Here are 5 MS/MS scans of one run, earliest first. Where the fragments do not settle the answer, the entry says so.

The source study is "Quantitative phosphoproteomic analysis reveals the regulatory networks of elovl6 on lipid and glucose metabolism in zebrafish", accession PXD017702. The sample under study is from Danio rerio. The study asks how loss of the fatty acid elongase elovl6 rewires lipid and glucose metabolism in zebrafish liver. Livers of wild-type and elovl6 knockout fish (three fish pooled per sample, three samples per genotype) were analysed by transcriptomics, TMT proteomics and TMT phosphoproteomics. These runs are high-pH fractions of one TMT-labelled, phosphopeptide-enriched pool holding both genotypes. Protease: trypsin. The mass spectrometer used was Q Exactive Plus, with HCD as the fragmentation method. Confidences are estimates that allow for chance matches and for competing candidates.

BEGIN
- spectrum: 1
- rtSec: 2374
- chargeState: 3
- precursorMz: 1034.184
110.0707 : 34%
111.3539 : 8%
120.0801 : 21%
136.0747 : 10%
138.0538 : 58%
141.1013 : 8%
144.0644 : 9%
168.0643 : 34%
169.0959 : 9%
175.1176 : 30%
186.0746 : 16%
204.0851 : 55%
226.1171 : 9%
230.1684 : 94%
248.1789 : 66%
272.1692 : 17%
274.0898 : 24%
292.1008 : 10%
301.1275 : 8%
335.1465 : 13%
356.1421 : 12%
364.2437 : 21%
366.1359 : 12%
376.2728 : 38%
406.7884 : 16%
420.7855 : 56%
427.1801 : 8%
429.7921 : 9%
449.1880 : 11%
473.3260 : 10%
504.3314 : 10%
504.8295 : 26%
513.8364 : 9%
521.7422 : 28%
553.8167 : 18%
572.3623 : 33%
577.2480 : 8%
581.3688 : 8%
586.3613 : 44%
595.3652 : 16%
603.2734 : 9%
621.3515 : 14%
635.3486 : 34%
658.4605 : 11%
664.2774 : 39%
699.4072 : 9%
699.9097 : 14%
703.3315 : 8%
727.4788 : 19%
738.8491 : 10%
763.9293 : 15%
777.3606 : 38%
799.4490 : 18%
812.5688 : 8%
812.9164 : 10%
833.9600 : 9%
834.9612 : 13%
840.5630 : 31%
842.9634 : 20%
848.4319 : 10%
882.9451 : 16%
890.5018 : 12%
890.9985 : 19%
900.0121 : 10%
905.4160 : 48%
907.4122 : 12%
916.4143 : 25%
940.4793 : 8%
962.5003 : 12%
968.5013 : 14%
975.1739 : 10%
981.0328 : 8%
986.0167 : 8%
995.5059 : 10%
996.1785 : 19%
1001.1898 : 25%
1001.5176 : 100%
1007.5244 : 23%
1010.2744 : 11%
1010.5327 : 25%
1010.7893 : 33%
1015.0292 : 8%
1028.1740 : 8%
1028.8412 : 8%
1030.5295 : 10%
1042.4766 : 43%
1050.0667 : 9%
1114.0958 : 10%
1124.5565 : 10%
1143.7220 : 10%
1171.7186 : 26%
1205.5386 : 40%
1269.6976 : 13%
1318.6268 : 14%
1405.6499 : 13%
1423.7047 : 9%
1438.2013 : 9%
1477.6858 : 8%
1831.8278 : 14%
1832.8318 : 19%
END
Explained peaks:
| m/z | ion |
|---|---|
| 175.1176 | y1 +R |
| 335.1465 | y2 +C(cam) |
| 449.1880 | y3 +N |
| 577.2480 | y4 +Q |
| 664.2774 | y5 +S |
| 777.3606 | y6 +I |
| 905.4160 | y7 +Q |
| 1042.4766 | y8 +H |
| 521.7422 | y8(2+) |
| 1205.5386 | y9 +Y |
| 603.2734 | y9(2+) |
| 1318.6268 | y10 +L |
| 1405.6499 | y11 +S |
| 703.3315 | y11(2+) |
| 738.8491 | y12(2+) +A |
| 658.4605 | b2 +(tmt)-AK(tmt) |
| 553.8167 | b6(2+) |
| 1269.6976 | b7 +Y |
| 635.3486 | b7(2+) |
| 907.4122 | y15-NH3(2+) |
| 727.4788 | b3-H3PO4 |
| 364.2437 | b3-H3PO4(2+) |
| 840.5630 | b4-H3PO4 |
| 420.7855 | b4-H3PO4(2+) |
| 504.8295 | b6-H3PO4(2+) |
| 1171.7186 | b7-H3PO4 |
| 586.3613 | b7-H3PO4(2+) |
| 699.4072 | b9-H3PO4(2+) |
| 882.9451 | b12-NH3(2+) |
| 1001.1898 | precursor-H3PO4(3+) |
| 1028.1740 | precursor-NH3(3+) |
| 110.0707 | Imm-H |
| 136.0747 | Imm-Y |
| 230.1684 | tag ion |
| 699.9097 | b9-H3PO4(2+) isotope |
| 1001.5176 | precursor-H3PO4(3+) isotope |
Proposed peptide: (tmt)-AK(tmt)S(ph)LPAYPEQASLYHQISQNC(cam)R at M+1
Confidence: 99%
Matched intensity: 49%

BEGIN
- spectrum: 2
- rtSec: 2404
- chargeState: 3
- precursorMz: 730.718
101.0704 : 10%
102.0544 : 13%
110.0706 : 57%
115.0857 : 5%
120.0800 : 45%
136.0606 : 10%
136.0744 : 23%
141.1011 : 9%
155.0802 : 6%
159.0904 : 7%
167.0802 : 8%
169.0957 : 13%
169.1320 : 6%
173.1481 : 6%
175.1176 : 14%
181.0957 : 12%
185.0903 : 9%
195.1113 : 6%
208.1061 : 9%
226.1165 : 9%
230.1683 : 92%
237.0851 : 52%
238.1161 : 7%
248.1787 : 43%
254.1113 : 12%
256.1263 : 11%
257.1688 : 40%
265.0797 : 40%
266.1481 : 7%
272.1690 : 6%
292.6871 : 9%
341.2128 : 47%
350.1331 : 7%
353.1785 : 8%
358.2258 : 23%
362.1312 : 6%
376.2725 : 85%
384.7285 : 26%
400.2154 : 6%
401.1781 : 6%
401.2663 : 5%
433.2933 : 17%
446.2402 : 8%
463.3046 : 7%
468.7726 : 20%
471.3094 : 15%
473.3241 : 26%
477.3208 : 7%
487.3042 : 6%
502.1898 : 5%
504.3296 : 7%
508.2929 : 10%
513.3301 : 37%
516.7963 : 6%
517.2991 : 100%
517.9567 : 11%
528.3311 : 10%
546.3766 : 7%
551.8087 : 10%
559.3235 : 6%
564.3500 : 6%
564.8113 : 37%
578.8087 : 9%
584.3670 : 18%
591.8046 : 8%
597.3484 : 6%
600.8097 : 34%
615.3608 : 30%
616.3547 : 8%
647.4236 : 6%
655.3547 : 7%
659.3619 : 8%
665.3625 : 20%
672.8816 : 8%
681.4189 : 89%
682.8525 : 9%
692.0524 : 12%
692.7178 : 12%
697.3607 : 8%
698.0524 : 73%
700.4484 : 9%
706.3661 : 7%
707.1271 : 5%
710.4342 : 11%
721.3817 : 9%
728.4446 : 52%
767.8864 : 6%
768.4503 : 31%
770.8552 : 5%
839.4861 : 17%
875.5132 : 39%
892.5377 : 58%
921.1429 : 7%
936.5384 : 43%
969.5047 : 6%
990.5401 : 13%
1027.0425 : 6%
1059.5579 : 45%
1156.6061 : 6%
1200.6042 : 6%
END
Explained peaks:
| m/z | ion |
|---|---|
| 376.2725 | y1 +K(tmt) |
| 513.3301 | y2 +H |
| 257.1688 | y2(2+) |
| 584.3670 | y3 +A |
| 292.6871 | y3(2+) |
| 681.4189 | y4 +P |
| 341.2128 | y4(2+) |
| 768.4503 | y5 +S |
| 384.7285 | y5(2+) |
| 839.4861 | y6 +A |
| 936.5384 | y7 +P |
| 468.7726 | y7(2+) |
| 517.2991 | y8(2+) +P |
| 358.2258 | b1 +(tmt)-Q |
| 471.3094 | b2 +L |
| 528.3311 | b3 +G |
| 615.3608 | b4 +S |
| 728.4446 | b5 +I |
| 875.5132 | b6 +F |
| 990.5401 | b7 +N(deam) |
| 508.2929 | y8-H2O(2+) |
| 551.8087 | y9-H3PO4(2+) |
| 682.8525 | y11-H3PO4(2+) |
| 597.3484 | b4-H2O |
| 710.4342 | b5-H2O |
| 1059.5579 | b8-H3PO4 |
| 1156.6061 | b9-H3PO4 |
| 700.4484 | a5 |
| 698.0524 | precursor-H3PO4(3+) |
| 141.1011 | int. PA-CO |
| 167.0802 | int. SP-H2O |
| 169.0957 | int. PA |
| 185.0903 | int. SP |
| 195.1113 | int. PP |
| 238.1161 | int. PAS-H2O |
| 256.1263 | int. PAS |
| 266.1481 | int. PPA |
| 353.1785 | int. PPAS |
| 101.0704 | Imm-Q |
| 110.0706 | Imm-H |
| 120.0800 | Imm-F |
| 230.1683 | tag ion |
Proposed peptide: (tmt)-QLGSIFN(deam)S(ph)PPASPAHK(tmt)
Confidence: 90%
Matched intensity: 63%

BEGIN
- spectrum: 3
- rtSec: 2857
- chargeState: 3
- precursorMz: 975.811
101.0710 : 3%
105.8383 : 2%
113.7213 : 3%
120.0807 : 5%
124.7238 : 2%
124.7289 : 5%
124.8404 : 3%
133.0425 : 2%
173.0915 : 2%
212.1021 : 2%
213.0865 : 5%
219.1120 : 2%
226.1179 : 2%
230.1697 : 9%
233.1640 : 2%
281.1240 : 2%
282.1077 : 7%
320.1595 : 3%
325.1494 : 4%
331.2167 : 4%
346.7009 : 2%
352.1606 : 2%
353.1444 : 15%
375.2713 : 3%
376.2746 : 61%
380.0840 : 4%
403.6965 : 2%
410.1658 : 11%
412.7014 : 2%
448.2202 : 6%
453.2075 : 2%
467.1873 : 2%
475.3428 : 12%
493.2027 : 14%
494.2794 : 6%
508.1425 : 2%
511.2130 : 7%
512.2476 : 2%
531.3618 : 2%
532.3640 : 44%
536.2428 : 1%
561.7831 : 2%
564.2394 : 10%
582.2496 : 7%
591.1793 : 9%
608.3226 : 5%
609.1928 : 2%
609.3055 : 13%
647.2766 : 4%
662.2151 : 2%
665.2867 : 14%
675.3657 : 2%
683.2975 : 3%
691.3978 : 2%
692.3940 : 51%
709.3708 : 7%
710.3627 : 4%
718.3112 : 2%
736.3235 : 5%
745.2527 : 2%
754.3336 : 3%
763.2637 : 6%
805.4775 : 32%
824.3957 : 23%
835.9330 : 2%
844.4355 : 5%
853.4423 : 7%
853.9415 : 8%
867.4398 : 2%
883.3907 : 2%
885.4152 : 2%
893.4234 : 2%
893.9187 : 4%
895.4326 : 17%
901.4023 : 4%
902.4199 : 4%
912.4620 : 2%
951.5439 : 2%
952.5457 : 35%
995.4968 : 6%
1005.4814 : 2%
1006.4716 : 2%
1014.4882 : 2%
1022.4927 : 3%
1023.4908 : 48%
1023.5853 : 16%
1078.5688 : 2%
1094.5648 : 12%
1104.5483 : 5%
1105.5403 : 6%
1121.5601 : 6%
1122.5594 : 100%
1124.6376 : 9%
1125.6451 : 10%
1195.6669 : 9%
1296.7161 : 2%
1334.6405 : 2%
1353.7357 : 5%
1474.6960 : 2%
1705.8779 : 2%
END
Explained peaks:
| m/z | ion |
|---|---|
| 376.2746 | y1 +K(tmt) |
| 475.3428 | y2 +V |
| 532.3640 | y3 +G |
| 692.3940 | y4 +C(cam) |
| 346.7009 | y4(2+) |
| 805.4775 | y5 +L |
| 952.5457 | y6 +F |
| 1023.5853 | y7 +A |
| 1124.6376 | y8 +T |
| 1195.6669 | y9 +A |
| 1296.7161 | y10 +T |
| 1353.7357 | y11 +G |
| 902.4199 | y15(2+) |
| 331.2167 | b1 +(tmt)-T |
| 494.2794 | b2 +Y |
| 608.3226 | b3 +N |
| 709.3708 | b4 +T |
| 824.3957 | b5 +N(deam) |
| 895.4326 | b6 +A |
| 1023.4908 | b7 +Q |
| 1122.5594 | b8 +V |
| 1334.6405 | b10 +PD |
| 675.3657 | y4-NH3 |
| 1705.8779 | y15-H3PO4 |
| 853.4423 | y15-H3PO4(2+) |
| 893.4234 | y15-H2O(2+) |
| 893.9187 | y15-NH3(2+) |
| 1005.4814 | b7-H2O |
| 1006.4716 | b7-NH3 |
| 1104.5483 | b8-H2O |
| 1105.5403 | b8-NH3 |
| 1474.6960 | b12-H3PO4 |
| 867.4398 | a6 |
| 995.4968 | a7 |
| 1094.5648 | a8 |
| 173.0915 | int. TA |
| 213.0865 | int. PD |
| 219.1120 | int. AF |
| 320.1595 | int. TAF |
| 380.0840 | int. PDS(ph) |
| 508.1425 | int. PDS(ph)AG |
| 609.1928 | int. PDS(ph)AGT |
| 101.0710 | Imm-Q |
| 120.0807 | Imm-F |
| 133.0425 | Imm-C(cam) |
| 230.1697 | tag ion |
| 853.9415 | y15-H3PO4(2+) isotope |
| 1125.6451 | y8 isotope |
Proposed peptide: (tmt)-TYNTN(deam)AQVPDS(ph)AGTATAFLC(cam)GVK(tmt)
Confidence: 60%
Other possibilities: (tmt)-TYN(deam)TNAQVPDS(ph)AGTATAFLC(cam)GVK(tmt), probability 30%

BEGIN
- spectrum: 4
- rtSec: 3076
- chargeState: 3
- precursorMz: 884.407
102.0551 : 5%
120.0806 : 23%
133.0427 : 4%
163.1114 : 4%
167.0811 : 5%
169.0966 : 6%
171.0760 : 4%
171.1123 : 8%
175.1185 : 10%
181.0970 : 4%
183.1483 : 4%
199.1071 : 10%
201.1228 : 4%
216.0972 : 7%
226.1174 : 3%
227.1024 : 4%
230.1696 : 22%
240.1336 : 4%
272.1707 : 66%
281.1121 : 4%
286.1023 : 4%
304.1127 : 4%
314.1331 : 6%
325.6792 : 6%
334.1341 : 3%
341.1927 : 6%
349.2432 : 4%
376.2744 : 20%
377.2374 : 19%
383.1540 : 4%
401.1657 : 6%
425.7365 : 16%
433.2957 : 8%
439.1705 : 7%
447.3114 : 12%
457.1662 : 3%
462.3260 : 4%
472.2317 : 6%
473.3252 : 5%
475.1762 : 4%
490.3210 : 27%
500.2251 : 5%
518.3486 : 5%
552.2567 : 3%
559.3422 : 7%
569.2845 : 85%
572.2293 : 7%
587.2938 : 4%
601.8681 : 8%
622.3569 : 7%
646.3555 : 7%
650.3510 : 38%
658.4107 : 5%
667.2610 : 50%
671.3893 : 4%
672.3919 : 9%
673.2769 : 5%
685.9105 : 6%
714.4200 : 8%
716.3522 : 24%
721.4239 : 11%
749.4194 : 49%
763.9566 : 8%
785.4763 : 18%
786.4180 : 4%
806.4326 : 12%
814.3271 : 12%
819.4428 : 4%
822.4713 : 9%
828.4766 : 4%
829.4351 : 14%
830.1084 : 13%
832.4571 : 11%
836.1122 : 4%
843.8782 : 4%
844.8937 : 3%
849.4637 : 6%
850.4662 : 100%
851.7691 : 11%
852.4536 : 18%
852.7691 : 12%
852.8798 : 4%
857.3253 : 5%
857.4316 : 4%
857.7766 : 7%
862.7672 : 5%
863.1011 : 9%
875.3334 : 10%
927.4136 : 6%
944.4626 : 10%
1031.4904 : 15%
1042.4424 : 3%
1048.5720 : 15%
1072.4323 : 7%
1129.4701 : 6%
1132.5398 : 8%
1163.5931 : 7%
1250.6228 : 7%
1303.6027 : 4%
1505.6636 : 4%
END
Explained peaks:
| m/z | ion |
|---|---|
| 175.1185 | y1 +R |
| 272.1707 | y2 +P |
| 439.1705 | y3 +S(ph) |
| 667.2610 | y5 +PM |
| 334.1341 | y5(2+) |
| 814.3271 | y6 +F |
| 927.4136 | y7 +L |
| 1042.4424 | y8 +D |
| 1129.4701 | y9 +S |
| 377.2374 | b1 +(tmt)-F |
| 490.3210 | b2 +I |
| 650.3510 | b3 +C(cam) |
| 749.4194 | b4 +V |
| 850.4662 | b5 +T |
| 1048.5720 | b7 +PT |
| 1163.5931 | b8 +N(deam) |
| 1250.6228 | b9 +S |
| 341.1927 | y3-H3PO4 |
| 472.2317 | y4-H3PO4 |
| 569.2845 | y5-H3PO4 |
| 716.3522 | y6-H3PO4 |
| 829.4351 | y7-H3PO4 |
| 944.4626 | y8-H3PO4 |
| 1031.4904 | y9-H3PO4 |
| 1132.5398 | y10-H3PO4 |
| 1303.6027 | y12-H3PO4 |
| 1505.6636 | y14-H3PO4 |
| 1072.4323 | y19-H2O(2+) |
| 832.4571 | b5-H2O |
| 349.2432 | a1 |
| 462.3260 | a2 |
| 622.3569 | a3 |
| 721.4239 | a4 |
| 822.4713 | a5 |
| 171.1123 | int. TP-CO |
| 181.0970 | int. TP-H2O |
| 199.1071 | int. TP |
| 201.1228 | int. VT |
| 216.0972 | int. NT |
| 286.1023 | int. TN(deam)S-H2O |
| 304.1127 | int. TN(deam)S |
| 314.1331 | int. PTN(deam) |
| 401.1657 | int. PTN(deam)S |
| 572.2293 | int. PTN(deam)SGN |
| 120.0806 | Imm-F |
| 133.0427 | Imm-C(cam) |
| 230.1696 | tag ion |
Proposed peptide: (tmt)-FIC(cam)VTPTN(deam)SGNTSDLFPMS(ph)PR
Confidence: 90%
Matched intensity: 68%

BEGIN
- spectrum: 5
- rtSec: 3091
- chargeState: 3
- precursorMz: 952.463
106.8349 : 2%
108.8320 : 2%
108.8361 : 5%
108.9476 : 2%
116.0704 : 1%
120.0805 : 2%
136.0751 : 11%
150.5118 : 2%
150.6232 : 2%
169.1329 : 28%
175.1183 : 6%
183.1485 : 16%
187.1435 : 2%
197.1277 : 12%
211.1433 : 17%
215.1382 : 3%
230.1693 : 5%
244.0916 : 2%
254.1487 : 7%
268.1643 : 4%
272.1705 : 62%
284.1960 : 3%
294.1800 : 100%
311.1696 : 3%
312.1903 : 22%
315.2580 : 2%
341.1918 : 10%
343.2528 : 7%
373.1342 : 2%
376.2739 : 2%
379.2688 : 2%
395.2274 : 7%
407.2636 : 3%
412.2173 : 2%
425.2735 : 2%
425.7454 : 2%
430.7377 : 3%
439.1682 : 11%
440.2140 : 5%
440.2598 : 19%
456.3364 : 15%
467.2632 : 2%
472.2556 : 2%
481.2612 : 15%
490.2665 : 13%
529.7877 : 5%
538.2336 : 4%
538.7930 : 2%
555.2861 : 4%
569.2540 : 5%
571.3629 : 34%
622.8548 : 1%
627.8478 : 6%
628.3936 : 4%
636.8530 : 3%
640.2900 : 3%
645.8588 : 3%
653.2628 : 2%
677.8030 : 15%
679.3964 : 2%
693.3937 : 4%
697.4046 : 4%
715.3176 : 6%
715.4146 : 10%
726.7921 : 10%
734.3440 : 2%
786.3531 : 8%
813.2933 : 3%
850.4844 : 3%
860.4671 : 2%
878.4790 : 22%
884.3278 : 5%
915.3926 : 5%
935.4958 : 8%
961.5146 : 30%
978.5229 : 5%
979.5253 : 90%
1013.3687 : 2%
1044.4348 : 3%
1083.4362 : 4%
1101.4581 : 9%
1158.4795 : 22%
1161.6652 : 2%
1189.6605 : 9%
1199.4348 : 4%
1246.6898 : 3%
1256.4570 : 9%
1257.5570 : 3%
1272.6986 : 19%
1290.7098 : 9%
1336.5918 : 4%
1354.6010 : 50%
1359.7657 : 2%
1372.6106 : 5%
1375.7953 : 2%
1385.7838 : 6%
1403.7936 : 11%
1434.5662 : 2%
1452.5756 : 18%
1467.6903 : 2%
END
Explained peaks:
| m/z | ion |
|---|---|
| 175.1183 | y1 +R |
| 272.1705 | y2 +P |
| 439.1682 | y3 +S(ph) |
| 538.2336 | y4 +V |
| 653.2628 | y5 +D |
| 813.2933 | y6 +C(cam) |
| 884.3278 | y7 +A |
| 1013.3687 | y8 +E |
| 1199.4348 | y10 +GE |
| 1256.4570 | y11 +G |
| 1452.5756 | y13 +PV |
| 726.7921 | y13(2+) |
| 343.2528 | b1 +(tmt)-L |
| 456.3364 | b2 +I |
| 571.3629 | b3 +N(deam) |
| 715.4146 | b5 +GS |
| 878.4790 | b6 +Y |
| 979.5253 | b7 +T |
| 1189.6605 | b9 +PL |
| 1290.7098 | b10 +T |
| 1403.7936 | b11 +L |
| 341.1918 | y3-H3PO4 |
| 440.2598 | y4-H3PO4 |
| 555.2861 | y5-H3PO4 |
| 715.3176 | y6-H3PO4 |
| 786.3531 | y7-H3PO4 |
| 915.3926 | y8-H3PO4 |
| 1044.4348 | y9-H3PO4 |
| 1101.4581 | y10-H3PO4 |
| 1158.4795 | y11-H3PO4 |
| 1257.5570 | y12-H3PO4 |
| 1354.6010 | y13-H3PO4 |
| 1434.5662 | y13-H2O |
| 677.8030 | y13-H3PO4(2+) |
| 1467.6903 | y14-H3PO4 |
| 734.3440 | y14-H3PO4(2+) |
| 697.4046 | b5-H2O |
| 860.4671 | b6-H2O |
| 961.5146 | b7-H2O |
| 1272.6986 | b10-H2O |
| 1385.7838 | b11-H2O |
| 315.2580 | a1 |
| 850.4844 | a6 |
| 1161.6652 | a9 |
| 1375.7953 | a11 |
| 169.1329 | int. PV-CO |
| 183.1485 | int. PL-CO |
| 187.1435 | int. LT-CO |
| 197.1277 | int. PV |
| 211.1433 | int. PL |
| 215.1382 | int. LT |
| 244.0916 | int. GGE |
| 254.1487 | int. PVG |
| 294.1800 | int. TPL-H2O |
| 311.1696 | int. PVGG |
| 312.1903 | int. TPL |
| 373.1342 | int. GGEE |
| 425.2735 | int. PLTL |
| 440.2140 | int. PVGGE |
| 569.2540 | int. PVGGEE |
| 136.0751 | Imm-Y |
| 230.1693 | tag ion |
Proposed peptide: (tmt)-LIN(deam)GSYTPLTLPVGGEEAC(cam)DVS(ph)PR
Confidence: 90%
Matched intensity: 85%